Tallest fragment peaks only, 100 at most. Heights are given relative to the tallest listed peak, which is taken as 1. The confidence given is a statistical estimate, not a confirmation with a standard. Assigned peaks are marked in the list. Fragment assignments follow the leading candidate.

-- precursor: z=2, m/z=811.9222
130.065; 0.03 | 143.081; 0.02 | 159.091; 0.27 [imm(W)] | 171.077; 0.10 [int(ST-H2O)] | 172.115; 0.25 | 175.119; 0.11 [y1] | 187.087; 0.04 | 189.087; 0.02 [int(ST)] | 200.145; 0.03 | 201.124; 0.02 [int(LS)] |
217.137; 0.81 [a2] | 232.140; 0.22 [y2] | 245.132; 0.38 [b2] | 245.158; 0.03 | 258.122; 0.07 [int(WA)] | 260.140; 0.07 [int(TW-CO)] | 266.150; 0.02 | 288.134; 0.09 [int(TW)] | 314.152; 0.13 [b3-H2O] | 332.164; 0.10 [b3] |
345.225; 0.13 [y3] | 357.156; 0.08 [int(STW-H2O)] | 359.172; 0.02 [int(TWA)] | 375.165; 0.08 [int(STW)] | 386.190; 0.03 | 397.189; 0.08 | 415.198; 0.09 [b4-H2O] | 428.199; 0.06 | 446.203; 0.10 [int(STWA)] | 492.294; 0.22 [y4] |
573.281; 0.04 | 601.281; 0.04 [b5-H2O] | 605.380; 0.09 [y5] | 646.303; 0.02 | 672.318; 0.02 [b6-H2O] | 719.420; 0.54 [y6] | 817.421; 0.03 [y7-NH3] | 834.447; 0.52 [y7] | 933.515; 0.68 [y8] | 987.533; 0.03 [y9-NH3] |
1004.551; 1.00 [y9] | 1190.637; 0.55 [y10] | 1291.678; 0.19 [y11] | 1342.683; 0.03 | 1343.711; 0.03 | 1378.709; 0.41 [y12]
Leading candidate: MLSTWAVDNLFIGR
Estimated confidence: confident
Runners-up: nothing close
PTMs: none
Molecular formula: C74H115N19O20S
Calculated mass: 1621.8286 Da
Precursor error: +0.7 ppm
Bonds covered: 12 of 13
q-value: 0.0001
Observed mass: 1621.830 Da
Order not fixed by the main ion series: M1-L2

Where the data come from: Organism: Dreissena polymorpha. The peptides result from digestion with trypsin. MS/MS acquired on Q Exactive HF.